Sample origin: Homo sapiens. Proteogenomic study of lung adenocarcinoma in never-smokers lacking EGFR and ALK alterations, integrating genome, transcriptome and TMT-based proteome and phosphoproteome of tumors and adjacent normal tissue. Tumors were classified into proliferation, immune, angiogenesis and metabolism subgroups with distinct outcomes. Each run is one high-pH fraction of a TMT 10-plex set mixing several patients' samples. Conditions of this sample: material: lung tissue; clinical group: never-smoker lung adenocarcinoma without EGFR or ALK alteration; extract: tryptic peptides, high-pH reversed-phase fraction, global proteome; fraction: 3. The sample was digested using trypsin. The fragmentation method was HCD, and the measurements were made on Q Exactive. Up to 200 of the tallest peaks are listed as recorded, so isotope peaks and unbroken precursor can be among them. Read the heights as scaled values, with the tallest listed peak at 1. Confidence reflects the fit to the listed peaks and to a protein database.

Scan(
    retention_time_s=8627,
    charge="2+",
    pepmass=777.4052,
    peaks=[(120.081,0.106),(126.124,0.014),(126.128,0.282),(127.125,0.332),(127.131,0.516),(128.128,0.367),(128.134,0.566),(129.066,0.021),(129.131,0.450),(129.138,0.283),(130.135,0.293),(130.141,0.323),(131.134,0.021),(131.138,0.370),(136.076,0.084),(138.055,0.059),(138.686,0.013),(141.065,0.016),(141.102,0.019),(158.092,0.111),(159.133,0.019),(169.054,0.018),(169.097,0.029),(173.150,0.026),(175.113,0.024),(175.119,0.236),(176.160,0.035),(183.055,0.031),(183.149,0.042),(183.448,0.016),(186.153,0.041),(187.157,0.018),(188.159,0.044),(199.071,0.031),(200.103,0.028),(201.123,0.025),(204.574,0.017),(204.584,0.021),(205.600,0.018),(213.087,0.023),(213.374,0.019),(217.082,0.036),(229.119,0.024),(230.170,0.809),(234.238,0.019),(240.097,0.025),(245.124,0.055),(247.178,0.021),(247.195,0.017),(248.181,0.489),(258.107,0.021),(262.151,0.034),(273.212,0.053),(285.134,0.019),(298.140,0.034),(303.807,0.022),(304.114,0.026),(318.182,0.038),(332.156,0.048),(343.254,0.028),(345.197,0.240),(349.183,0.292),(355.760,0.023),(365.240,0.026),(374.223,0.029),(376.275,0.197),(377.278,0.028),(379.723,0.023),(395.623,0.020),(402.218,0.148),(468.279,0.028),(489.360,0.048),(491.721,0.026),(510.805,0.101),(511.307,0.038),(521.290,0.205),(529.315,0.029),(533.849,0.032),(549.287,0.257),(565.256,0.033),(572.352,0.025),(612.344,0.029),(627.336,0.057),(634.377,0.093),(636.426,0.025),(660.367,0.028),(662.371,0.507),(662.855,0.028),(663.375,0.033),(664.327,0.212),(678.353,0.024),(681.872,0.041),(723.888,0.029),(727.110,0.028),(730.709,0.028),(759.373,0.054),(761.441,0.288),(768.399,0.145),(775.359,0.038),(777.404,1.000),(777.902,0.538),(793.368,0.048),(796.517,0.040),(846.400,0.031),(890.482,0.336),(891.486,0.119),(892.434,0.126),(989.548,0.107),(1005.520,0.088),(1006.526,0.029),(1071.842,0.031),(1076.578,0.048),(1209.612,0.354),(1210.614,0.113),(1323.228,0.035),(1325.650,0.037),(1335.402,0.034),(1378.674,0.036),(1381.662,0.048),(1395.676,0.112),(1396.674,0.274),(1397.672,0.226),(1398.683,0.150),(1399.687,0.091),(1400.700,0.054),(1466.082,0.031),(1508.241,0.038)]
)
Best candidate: [+229.1629]-DGFLVEVSESSR (confident, 99%)
Mods: a TMT 6/10/11-plex tag on the N-terminus | Formula: C64[13C]4H109N16[15N]O24 | Precursor mass error: +1.5 ppm | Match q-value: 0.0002 | Protein: Active breakpoint cluster region-related protein (ABR, Q12979) | Residues: 305-316 | Taxon: Homo sapiens | Order taken from the database: none
Marked peaks: 175.12 y1, 262.15 y2, 349.18 y3, 565.26 y5, 664.33 y6, 793.37 y7, 892.43 y8, 1005.52 y9, 1209.61 y11, 345.20 b1, 402.22 b2, 549.29 b3, 662.37 b4, 761.44 b5, 890.48 b6, 989.55 b7, 1076.58 b8, 158.09 y1-NH3, 245.12 y2-NH3, 332.16 y3-NH3, 775.36 y7-H2O, 374.22 a2, 521.29 a3, 634.38 a4, 768.40 prec-H2O++, 777.40 prec++, 199.07 int SE-H2O, 201.12 int VE-CO, 217.08 int SE, 229.12 int VE, 304.11 int SES, 318.18 int GFL, 120.08 immonium F, 230.17 whole tag, 126.12 tag reporter, 126.13 tag reporter, 127.13 tag reporter, 127.13 tag reporter, 128.13 tag reporter, 128.13 tag reporter, 129.13 tag reporter, 129.14 tag reporter, 130.14 tag reporter, 130.14 tag reporter, 131.13 tag reporter, 131.14 tag reporter, 663.38 b4 13C, 777.90 prec++ 13C, 891.49 b6 13C, 1006.53 y9 13C, 1210.61 y11 13C